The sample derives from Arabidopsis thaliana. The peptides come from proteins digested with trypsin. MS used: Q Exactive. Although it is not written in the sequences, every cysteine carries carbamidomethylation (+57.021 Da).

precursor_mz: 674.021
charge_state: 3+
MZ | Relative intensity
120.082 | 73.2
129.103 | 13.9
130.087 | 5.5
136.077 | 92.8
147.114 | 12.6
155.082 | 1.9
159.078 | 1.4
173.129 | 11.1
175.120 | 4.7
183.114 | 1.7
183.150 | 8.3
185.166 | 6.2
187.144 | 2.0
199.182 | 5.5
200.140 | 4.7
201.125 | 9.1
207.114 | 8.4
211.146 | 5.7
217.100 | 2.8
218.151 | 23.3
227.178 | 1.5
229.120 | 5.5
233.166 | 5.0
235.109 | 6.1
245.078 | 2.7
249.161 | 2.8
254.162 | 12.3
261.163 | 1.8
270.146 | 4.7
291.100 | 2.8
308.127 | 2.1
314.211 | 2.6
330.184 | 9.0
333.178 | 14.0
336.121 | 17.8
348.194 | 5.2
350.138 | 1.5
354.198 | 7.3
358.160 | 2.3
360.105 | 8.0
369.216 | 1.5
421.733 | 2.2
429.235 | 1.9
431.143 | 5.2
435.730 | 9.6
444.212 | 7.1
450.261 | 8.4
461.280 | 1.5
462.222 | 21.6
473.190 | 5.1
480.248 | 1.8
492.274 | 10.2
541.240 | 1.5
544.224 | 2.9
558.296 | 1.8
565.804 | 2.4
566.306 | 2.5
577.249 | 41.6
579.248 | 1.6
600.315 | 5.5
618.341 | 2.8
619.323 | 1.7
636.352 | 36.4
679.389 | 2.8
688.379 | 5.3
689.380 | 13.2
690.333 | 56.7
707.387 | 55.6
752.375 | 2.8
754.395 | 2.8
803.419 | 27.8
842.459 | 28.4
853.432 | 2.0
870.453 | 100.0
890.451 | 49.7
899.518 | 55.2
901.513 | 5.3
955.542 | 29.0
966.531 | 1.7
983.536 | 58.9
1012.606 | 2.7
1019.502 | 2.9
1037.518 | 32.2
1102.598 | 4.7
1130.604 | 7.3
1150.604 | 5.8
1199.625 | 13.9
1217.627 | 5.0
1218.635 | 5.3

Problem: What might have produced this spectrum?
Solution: RPGPIDAYLFSLIDEDAK
Conf.: 0.99

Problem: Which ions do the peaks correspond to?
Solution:
120.08  imm. F
129.10  y1-H2O+
130.09  y1-NH3+
136.08  imm. Y
147.11  y1+
155.08  internal PG
183.15  internal PI-CO
199.18  internal LI-CO
200.14  y2-H2O+
201.13  y2-NH3+
207.11  internal AY-CO
211.15  internal PI
218.15  y2+
227.18  internal LI
229.12  internal ID
235.11  internal AY
245.08  internal DE
254.16  b2+
261.16  b5++
314.21  internal SLI
333.18  y3+
348.19  internal AYL
350.14  internal DAY
354.20  b7++
358.16  internal IDE
360.11  internal DED
429.24  internal SLID
431.14  internal DEDA
435.73  b8++
444.21  y4-H2O+
461.28  internal LFSL
462.22  y4+
473.19  internal IDED
480.25  internal PGPID
492.27  b9++
565.80  b10++
566.31  b10++ iso1
577.25  y5+
600.32  b11-H2O++
618.34  b6-H2O+
619.32  b6-NH3+
636.35  b6+
679.39  a7+
689.38  b7-H2O+
690.33  y6+
707.39  b7+
803.42  y7+
842.46  a8+
853.43  b8-NH3+
870.45  b8+
890.45  y8+
955.54  a9+
983.54  b9+
1019.50  y9-H2O+
1037.52  y9+
1130.60  b10+
1150.60  y10+
1199.63  b11-H2O+
1217.63  b11+
1218.64  b11+ iso1

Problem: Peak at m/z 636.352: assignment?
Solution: Ion: b6+. m/z: 636.352. Corresponds to the first 6 residues (RPGPID), charge 1+.

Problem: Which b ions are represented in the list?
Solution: b2, b5, b6, b7, b8, b9, b10 and b11.